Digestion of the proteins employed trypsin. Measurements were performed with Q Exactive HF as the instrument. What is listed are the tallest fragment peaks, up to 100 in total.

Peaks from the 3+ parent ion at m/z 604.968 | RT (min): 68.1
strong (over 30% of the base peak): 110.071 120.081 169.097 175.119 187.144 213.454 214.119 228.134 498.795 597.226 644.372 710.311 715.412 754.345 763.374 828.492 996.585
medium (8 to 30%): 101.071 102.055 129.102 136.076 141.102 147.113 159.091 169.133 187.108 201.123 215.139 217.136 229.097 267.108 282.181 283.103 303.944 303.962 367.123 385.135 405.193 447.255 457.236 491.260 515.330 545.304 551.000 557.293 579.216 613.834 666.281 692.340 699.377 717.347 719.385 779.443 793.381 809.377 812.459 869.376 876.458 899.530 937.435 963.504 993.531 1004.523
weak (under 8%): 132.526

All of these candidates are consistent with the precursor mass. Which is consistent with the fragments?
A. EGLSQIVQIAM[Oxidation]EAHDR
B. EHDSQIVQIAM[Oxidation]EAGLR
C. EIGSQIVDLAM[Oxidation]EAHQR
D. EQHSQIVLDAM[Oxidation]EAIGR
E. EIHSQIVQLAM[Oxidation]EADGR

Answer: B
b and y ion matches: 1 for A, 12 for B, 1 for C, 4 for D and 2 for E.

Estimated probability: 0.99
Marked peaks: {"101.071": "imm(Q)", "102.055": "a1", "110.071": "imm(H)", "175.119": "y1", "267.108": "b2", "405.193": "b7^2", "545.304": "y5", "579.216": "b5-18", "597.226": "b5", "692.340": "y6", "699.377": "y7-64", "710.311": "b6", "754.345": "b14-18^2", "763.374": "y7", "809.377": "b7", "812.459": "y8-64", "876.458": "y8", "937.435": "b8", "1004.523": "y9"}